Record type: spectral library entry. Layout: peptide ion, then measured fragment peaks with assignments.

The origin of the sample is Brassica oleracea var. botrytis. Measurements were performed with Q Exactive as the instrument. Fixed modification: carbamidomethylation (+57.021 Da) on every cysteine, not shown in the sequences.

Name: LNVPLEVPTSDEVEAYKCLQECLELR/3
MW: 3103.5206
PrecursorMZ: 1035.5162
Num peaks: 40
228.133 70 b2
288.202 6 y2
327.201 10 b3
340.185 43 PLE internal
411.260 9
439.254 29 VPLE internal
538.323 4
629.277 4 PTSDEV internal
666.380 4 b6
758.318 5
765.448 6 b7
819.404 4 y6
926.783 5 y23^3+
947.453 4 y7
960.141 4
970.468 4 y15^2+
992.423 3
1060.545 6 y8
1071.498 5 y17^2+
1122.020 5 y18^2+
1161.534 5 y19-H2O^2+
1170.543 100 y19^2+
1220.081 21 y20^2+
1220.573 36 y9
1267.609 3
1275.593 4 y21-H2O^2+
1284.605 18 y21^2+
1285.091 17 y21^2+ 13C
1341.148 6 y22^2+
1348.668 13 y10
1381.163 5 y23-NH3^2+
1389.666 47 y23^2+
1439.709 4
1511.725 11 y11
1582.749 10 y12
1583.777 5 y12 13C
1711.819 10 y13
1939.918 4 y15
2340.051 10 y19
2341.085 8 y19 13C
Assignment confidence: confident